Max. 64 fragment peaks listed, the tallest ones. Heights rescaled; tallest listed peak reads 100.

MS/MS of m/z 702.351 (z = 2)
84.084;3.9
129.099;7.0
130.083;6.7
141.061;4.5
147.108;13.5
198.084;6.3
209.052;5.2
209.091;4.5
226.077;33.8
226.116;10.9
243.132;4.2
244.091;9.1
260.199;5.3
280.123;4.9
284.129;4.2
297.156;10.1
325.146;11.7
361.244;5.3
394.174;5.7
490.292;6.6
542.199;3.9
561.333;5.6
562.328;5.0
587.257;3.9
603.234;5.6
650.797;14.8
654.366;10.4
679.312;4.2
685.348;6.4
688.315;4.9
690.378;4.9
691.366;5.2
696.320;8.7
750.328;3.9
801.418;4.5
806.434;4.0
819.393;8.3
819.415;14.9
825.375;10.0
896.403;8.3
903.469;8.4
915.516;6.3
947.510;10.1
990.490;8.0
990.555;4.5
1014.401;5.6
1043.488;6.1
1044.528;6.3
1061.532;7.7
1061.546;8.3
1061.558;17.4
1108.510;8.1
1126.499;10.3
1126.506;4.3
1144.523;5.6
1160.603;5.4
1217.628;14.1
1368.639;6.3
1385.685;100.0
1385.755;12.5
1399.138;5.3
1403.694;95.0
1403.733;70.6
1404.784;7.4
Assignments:
m/z 260.199: y2
m/z 361.244: y3
m/z 490.292: y4
m/z 561.333: y5
m/z 690.378: y6
m/z 819.415: y7
m/z 947.510: y8
m/z 1061.546: y9
m/z 1160.603: y10
m/z 1217.628: y11
m/z 244.091: b2
m/z 1043.488: b9
m/z 1144.523: b10
m/z 801.418: y7-18
m/z 1044.528: y9-17
m/z 325.146: b3-18
m/z 696.320: b6-18
m/z 825.375: b7-18
m/z 896.403: b8-18
m/z 1126.499: b10-18
First choice: [Carbamidomethyl]-EGVNKEEAETIK
Estimated probability: 0.70
Could also be: E[Carbamidomethyl]GVNKEEAETIK 0.15
The doubt is over which residue is modified.
Protein match: Large ribosomal subunit protein bL12 (rplL, P55834)
Measured neutral mass: 1402.687 Da

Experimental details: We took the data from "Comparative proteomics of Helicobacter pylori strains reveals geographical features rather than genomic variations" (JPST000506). The sample: organism: Helicobacter pylori. Protein cleavage by trypsin.